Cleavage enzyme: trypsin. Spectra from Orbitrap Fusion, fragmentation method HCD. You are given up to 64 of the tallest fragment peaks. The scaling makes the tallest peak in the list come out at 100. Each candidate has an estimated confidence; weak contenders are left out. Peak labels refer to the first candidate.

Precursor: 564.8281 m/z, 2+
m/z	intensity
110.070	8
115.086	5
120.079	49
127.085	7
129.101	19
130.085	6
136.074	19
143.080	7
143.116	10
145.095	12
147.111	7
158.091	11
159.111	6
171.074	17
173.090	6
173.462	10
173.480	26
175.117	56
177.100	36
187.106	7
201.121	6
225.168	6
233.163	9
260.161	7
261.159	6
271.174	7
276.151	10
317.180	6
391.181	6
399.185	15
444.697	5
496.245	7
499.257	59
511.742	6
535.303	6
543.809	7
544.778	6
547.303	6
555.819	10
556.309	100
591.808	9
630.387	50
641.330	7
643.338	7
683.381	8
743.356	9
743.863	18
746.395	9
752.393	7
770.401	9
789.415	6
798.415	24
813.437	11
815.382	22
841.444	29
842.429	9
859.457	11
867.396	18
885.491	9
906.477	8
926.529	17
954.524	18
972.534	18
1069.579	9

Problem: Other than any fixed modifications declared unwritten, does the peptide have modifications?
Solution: No, nothing to report.

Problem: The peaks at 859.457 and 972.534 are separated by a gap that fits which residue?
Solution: Spacing 113.077 -> leucine or isoleucine (L/I), residue mass 113.084.

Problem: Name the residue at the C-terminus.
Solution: Arginine (R).

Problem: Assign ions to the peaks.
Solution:
* 556.309 = precursor-NH3 2+
* 499.257 = b_4
* 175.117 = y_1
* 630.387 = y_6
* 841.444 = b_8
* 954.524 = b_9
* 972.534 = y_9
* 926.529 = a_9
* 859.457 = y_8
* 158.091 = y_1-NH3
* 555.819 = precursor-H2O 2+
* 770.401 = b_7
* 842.429 = y_8-NH3
* 683.381 = b_6
* 752.393 = b_7-H2O
* 271.174 = y_2-NH3

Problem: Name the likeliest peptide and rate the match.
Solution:
- RLNDLASAIR	99%